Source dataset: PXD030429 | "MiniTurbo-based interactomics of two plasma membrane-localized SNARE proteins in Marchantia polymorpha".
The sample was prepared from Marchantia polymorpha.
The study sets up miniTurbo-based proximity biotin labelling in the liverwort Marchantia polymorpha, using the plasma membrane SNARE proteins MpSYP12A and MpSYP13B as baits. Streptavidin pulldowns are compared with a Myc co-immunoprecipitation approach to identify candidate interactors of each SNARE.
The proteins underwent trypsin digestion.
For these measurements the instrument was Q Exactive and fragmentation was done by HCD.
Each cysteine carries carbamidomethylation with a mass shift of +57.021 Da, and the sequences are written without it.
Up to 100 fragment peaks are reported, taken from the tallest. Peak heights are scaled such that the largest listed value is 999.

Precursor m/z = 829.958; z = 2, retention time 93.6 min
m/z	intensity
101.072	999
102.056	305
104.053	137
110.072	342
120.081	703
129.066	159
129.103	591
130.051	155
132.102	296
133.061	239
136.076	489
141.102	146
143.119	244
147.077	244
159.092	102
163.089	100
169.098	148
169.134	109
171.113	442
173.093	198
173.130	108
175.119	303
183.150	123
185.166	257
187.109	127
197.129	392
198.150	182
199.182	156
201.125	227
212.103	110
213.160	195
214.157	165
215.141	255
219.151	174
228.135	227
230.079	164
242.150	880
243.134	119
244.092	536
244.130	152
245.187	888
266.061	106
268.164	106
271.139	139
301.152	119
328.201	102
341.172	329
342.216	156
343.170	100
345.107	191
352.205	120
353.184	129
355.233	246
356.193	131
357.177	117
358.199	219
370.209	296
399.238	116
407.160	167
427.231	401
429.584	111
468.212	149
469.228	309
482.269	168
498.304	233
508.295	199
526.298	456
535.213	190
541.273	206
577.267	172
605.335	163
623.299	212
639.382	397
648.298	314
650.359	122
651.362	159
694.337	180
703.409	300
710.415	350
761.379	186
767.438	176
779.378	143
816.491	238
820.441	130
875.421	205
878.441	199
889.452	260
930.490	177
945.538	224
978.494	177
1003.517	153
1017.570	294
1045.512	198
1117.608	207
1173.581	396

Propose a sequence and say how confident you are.
AVAGAGVLAGYDQLQIL - very strong

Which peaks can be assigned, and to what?
101.072 Q immonium, 132.102 y1, 136.076 Y immonium, 143.119 a2, 171.113 b2, 214.157 a3, 228.135 int VAG, 242.150 b3, 245.187 y2, 342.216 a5, 355.233 y3-H2O, 357.177 int DQL, 370.209 b5, 399.238 a6, 427.231 b6, 498.304 a7, 508.295 b7-H2O, 526.298 b7, 639.382 b8, 710.415 b9, 767.438 b10, 930.490 b11, 1003.517 y9-NH3, 1045.512 b12, 1173.581 b13

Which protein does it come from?
ADP/ATP translocase (Mp_5g16750, A0AAF6BJ26), residues 361 to 377; it is shared, with other genes numbering 1.

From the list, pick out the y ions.
y1 and y2.

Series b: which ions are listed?
b2, b3, b5, b6, b7, b8, b9, b10, b11, b12 and b13.

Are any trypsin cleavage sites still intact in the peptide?
Missed sites: 0.